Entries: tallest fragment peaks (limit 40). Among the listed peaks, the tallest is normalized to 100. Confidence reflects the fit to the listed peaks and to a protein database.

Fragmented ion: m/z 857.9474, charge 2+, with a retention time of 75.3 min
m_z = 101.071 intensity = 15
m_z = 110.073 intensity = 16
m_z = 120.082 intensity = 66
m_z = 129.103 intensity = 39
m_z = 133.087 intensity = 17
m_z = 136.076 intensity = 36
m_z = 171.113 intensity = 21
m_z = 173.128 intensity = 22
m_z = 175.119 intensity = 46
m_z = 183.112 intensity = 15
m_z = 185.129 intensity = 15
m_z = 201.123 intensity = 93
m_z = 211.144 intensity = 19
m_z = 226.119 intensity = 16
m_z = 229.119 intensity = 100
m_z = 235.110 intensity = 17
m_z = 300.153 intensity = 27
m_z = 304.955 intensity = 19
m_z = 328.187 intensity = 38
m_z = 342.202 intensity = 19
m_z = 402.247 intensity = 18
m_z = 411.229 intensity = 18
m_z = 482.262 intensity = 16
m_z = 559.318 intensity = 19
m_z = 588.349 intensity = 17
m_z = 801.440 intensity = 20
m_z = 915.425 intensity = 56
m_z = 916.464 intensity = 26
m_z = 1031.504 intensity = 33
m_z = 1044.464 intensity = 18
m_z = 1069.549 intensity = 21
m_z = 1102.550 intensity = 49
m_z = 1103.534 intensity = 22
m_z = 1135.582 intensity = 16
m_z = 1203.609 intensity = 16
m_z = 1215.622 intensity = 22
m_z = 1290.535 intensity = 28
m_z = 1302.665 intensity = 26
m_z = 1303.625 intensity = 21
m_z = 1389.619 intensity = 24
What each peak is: 175.119 -> y1; 201.123 -> a2; 229.119 -> b2; 300.153 -> int DLA; 342.202 -> b3; 482.262 -> b5-H2O; 559.318 -> y5; 916.464 -> y8; 1031.504 -> y9; 1102.550 -> y10; 1215.622 -> y11; 1302.665 -> y12
Putative peptide: IDLASLADELDAEALR 99%
Elemental formula: C73H123N19O28 | Monoisotopic mass: 1713.8785 Da | Precursor mass error: +1.0 ppm | Share of listed intensity explained: 42% | Backbone bonds with an ion: 9 of 15 | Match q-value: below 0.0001 | Observed mass: 1713.880 Da

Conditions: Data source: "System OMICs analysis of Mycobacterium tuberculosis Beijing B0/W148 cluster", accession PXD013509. Sample source (organism): Mycobacterium tuberculosis. Experimental condition: material: cells; medium: Middlebrook 7H9 with OADC; extract: whole-cell lysate, in-gel trypsin digest. The peptides result from digestion with trypsin. Acquisition was done on Q Exactive.